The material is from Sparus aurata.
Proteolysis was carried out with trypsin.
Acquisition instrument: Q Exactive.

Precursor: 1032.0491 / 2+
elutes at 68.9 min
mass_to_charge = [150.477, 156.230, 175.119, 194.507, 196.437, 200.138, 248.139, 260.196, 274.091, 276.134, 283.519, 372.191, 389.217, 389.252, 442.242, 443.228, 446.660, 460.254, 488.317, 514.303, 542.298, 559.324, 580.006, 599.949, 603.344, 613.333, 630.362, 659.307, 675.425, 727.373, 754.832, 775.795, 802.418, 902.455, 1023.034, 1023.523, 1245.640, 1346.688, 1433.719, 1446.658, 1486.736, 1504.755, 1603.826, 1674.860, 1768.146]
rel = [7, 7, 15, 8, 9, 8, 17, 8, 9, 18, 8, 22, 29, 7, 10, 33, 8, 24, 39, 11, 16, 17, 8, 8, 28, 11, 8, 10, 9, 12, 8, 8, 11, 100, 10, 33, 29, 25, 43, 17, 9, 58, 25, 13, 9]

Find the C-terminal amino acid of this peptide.
It is arginine (R).

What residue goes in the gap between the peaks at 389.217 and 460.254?
Peak-to-peak difference 71.037; matches alanine (A), residue mass 71.037.

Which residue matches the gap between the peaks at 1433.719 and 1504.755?
The gap amounts to 71.036; the matching residue is alanine (A) at residue mass 71.037.

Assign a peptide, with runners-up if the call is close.
QFLAVASTSQKPSDDVLTR
Probability: 90%

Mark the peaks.
902.455 [y8], 1504.755 [y14], 1433.719 [y13], 488.317 [y4], 443.228 [b4-NH3], 1023.523 [parent-NH3²⁺], 1245.640 [y11], 389.217 [b3], 603.344 [y5], 1346.688 [y12], 1603.826 [y15], 460.254 [b4], 372.191 [b3-NH3], 276.134 [b2], 559.324 [b5], 248.139 [a2], 542.298 [b5-NH3], 175.119 [y1], 802.418 [y15²⁺], 613.333 [b6-NH3], 442.242 [b4-H2O], 1023.034 [parent-H2O²⁺], 1486.736 [y14-H2O], 630.362 [b6], 389.252 [y3]

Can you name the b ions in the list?
b2, b3, b4, b5 and b6.

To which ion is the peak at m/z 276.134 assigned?
Ion: b2. m/z: 276.134. Corresponds to the first 2 residues (QF), charge 1+.

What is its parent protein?
CAP, adenylate cyclase-associated protein 1 (yeast) (CAP1, A0A671UB66), residues 11 to 29.

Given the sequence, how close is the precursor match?
m/z (calc) = 1032.0420; error = +6.9 ppm.